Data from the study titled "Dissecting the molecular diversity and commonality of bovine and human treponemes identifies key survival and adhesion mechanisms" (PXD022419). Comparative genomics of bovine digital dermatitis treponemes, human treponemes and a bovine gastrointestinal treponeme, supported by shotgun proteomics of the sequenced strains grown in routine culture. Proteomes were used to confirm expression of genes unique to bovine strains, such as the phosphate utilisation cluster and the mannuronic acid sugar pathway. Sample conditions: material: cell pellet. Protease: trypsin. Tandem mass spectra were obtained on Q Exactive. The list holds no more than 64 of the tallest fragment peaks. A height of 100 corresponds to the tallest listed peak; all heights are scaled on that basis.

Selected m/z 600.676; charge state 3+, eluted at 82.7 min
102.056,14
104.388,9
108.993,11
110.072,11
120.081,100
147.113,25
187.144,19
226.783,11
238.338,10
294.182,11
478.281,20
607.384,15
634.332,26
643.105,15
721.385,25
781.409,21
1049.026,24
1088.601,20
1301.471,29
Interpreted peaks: [(147.113, "y1"), (294.182, "y2"), (607.384, "y5"), (634.332, "b6"), (102.056, "Imm-E"), (110.072, "Imm-H"), (120.081, "Imm-F")]
Best candidate: TGPHLQFLAEVSLLFK (highly likely, 90%)
Mods: none
Chemical formula: C86H134N20O22
Calculated mass: 1798.9982 Da
Matched intensity: 48%
Residues the ladder does not order: T1-Q6, F7-V11, S12-L14